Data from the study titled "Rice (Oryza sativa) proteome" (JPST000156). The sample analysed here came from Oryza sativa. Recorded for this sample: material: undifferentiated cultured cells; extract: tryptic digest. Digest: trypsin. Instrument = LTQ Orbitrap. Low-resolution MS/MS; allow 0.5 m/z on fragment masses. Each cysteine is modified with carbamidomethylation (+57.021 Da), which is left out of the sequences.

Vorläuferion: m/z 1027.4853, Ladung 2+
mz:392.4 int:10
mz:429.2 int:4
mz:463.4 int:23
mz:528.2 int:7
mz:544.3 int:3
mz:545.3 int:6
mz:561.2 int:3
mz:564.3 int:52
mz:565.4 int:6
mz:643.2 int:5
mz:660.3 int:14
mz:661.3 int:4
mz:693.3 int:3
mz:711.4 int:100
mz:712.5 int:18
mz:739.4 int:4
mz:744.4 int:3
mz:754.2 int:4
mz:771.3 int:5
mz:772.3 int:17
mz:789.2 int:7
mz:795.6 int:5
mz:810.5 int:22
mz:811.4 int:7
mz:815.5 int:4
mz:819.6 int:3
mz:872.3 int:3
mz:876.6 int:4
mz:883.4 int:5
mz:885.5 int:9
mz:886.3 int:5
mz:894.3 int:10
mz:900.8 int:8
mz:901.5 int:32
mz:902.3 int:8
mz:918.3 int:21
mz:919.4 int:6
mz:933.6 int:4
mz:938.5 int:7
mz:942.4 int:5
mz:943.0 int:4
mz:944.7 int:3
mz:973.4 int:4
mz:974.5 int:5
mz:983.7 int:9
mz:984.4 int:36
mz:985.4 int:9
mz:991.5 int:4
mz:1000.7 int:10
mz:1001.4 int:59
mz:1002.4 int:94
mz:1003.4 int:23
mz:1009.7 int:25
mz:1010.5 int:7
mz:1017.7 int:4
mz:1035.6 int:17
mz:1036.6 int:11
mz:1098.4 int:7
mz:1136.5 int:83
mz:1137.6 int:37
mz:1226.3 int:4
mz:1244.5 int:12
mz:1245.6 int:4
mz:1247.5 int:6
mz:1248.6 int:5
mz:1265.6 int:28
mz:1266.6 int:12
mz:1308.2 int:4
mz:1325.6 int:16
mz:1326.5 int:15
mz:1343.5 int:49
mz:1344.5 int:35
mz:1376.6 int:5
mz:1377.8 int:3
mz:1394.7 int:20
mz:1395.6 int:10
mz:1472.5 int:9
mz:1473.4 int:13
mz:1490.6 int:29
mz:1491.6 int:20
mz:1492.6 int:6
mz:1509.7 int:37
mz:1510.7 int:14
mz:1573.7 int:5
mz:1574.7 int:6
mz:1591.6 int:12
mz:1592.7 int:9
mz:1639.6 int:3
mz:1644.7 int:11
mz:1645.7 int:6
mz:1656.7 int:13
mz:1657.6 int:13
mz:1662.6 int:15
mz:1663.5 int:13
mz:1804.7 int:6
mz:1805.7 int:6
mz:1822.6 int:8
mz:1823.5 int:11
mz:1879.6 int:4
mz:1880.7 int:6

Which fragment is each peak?
- y6, 711.4
- y10, 1136.5
- b9-H2O, 1001.4
- y5, 564.3
- b12, 1343.5
- y10+i, 1137.6
- y13, 1509.7
- b12+i, 1344.5
- b8-NH3, 901.5
- b13, 1490.6
- y11, 1265.6
- y4, 463.4
- y7, 810.5
- b8, 918.3
- y12, 1394.7
- b13+i, 1491.6
- y6+i, 712.5
- b7-NH3, 772.3
- y9, 1035.6
- b12-H2O, 1325.6
- b15, 1662.6
- b12-H2O+i, 1326.5
- y13+i, 1510.7
- b6, 660.3
- b15+i, 1663.5
- y14, 1656.7
- y14+i, 1657.6
- y11+i, 1266.6
- b11, 1244.5
- b14, 1591.6
- y9+i, 1036.6
- b15-H2O, 1644.7
- y12+i, 1395.6
- y3, 392.4
- b14+i, 1592.7
- y15^2, 885.5
- b8-NH3+i, 902.3
- y8, 938.5
- y7+i, 811.4
- b10-H2O, 1098.4
- b5-NH3, 528.2
- y11-H2O, 1247.5
- y5+i, 565.4
- b5, 545.3
- b8+i, 919.4
- b14-NH3, 1574.7
- b6-NH3, 643.2
- y12-H2O, 1376.6
- b7-H2O, 771.3
- b14-H2O, 1573.7
- a9, 991.5
- b11+i, 1245.6
- b6+i, 661.3
- y6-H2O, 693.3
- y12-H2O+i, 1377.8
- y14-NH3, 1639.6

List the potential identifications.
VANLFDEETPQVFTACGR - high